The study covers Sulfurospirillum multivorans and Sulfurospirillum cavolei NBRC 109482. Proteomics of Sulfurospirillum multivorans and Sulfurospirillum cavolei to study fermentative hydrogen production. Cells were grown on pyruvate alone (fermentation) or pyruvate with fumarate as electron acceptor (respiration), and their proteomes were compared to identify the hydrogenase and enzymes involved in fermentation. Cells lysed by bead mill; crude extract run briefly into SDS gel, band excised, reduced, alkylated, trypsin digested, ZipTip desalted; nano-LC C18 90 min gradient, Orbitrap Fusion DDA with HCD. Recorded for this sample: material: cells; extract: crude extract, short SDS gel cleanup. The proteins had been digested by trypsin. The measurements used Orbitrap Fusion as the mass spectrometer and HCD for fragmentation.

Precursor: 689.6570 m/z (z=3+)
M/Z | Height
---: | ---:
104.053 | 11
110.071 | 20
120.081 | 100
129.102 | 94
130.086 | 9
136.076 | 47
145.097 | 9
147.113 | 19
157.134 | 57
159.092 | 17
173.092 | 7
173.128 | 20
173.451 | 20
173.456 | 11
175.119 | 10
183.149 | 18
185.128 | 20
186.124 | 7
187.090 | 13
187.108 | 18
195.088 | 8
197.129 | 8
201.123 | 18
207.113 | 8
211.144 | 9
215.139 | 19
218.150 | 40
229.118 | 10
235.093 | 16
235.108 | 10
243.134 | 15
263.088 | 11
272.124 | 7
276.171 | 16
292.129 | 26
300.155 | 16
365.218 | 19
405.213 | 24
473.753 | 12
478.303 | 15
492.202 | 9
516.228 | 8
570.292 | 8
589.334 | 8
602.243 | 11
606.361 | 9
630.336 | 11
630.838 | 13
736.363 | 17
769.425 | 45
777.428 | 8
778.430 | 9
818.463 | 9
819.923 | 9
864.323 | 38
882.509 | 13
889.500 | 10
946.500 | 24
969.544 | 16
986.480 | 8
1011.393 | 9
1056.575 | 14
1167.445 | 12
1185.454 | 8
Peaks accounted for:
mz,ion
104.053,imm. M
120.081,imm. F
136.076,imm. Y
201.123,y2-NH3
218.150,y2
235.093,a2
263.088,b2
365.218,y3
405.213,int IYQ
478.303,y4
589.334,y5-NH3
602.243,b6-H2O
606.361,y5
769.425,y6
864.323,b8
882.509,y7
969.544,y8
1011.393,b9
1056.575,y9
1167.445,b11-H2O
1185.454,b11
Candidate: MMGKGDEDFSSIYQLFKA - firm, 99%
Modifications: none
Monoisotopic mass: 2065.9489 Da
Precursor error: +0.1 ppm
Share of listed intensity explained: 42%
Backbone bonds with an ion: 10 of 17
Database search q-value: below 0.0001
Protein match: Oxidoreductase (SMUL_0968, A0AA86DZ10)
Location: 266-283
Species: Sulfurospirillum multivorans